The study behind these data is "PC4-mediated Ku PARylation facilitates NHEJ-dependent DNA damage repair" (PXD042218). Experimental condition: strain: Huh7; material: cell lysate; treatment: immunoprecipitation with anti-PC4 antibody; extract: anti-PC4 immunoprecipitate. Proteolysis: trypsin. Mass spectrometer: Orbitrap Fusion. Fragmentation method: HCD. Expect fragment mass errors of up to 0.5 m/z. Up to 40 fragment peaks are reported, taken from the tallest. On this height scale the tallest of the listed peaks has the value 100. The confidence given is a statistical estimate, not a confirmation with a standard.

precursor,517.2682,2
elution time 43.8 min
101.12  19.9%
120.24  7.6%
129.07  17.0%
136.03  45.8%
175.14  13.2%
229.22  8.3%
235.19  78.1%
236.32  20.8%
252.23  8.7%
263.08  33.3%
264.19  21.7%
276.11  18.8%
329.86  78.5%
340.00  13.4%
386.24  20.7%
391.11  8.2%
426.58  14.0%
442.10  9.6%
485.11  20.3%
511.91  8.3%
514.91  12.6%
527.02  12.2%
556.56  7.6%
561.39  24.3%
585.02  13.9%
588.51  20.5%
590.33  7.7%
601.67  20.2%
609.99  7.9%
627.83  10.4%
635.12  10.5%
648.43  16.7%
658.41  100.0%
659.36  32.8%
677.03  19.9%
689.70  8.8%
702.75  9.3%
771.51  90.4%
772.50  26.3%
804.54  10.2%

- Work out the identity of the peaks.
  y1 175.14, y5 561.39, y6 658.41, y6(2+) 329.86, y7 771.51, y7(2+) 386.24, b2 263.08, b5 588.51, y2-NH3 229.22, a2 235.19, y6+i 659.36, y7+i 772.50

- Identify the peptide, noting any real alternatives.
  YVLPDEAAR (98%)